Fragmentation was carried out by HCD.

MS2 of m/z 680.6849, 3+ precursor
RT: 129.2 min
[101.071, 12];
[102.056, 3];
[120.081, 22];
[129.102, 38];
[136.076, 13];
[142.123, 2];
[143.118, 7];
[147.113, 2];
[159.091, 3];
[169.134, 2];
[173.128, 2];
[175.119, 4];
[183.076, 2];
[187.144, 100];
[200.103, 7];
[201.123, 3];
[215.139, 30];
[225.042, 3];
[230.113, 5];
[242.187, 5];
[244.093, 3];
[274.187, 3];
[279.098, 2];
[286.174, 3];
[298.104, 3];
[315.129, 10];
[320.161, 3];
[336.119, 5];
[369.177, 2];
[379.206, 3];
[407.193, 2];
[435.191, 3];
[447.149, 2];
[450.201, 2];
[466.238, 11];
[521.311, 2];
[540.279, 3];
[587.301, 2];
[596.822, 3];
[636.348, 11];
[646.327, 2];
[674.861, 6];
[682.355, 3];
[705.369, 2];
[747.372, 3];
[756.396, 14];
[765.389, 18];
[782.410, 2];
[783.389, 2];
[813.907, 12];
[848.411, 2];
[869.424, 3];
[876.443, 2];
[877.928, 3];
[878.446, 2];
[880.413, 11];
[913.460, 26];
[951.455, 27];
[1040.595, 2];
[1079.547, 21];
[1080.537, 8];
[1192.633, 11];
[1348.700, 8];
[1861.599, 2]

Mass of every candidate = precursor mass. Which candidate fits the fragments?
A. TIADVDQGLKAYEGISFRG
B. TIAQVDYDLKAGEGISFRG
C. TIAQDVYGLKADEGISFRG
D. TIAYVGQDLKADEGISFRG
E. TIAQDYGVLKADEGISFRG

TIAQDYGVLKADEGISFRG, candidate E. Totals of matched b and y ions: 8 for A, 9 for B, 17 for C, 15 for D and 19 for E.

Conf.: 99%
Peaks accounted for: 101.071: Imm-Q; 102.056: Imm-E; 120.081: Imm-F; 136.076: Imm-Y; 173.128: int IS-CO; 187.144: a2; 200.103: int AQ; 201.123: int IS; 215.139: b2; 242.187: int LK; 244.093: int QD; 279.098: int DY; 286.174: b3; 315.129: int AQD; 320.161: int YGV; 336.119: int DYG; 379.206: y3; 466.238: y4; 540.279: y10++; 596.822: y11++; 636.348: y6; 674.861: y13++; 747.372: y7-H2O; 756.396: y14++; 765.389: y7; 813.907: y15++; 848.411: b8; 869.424: y16-NH3++; 877.928: y16++; 880.413: y8; 913.460: y17++; 951.455: y9; 1079.547: y10; 1192.633: y11; 1348.700: y13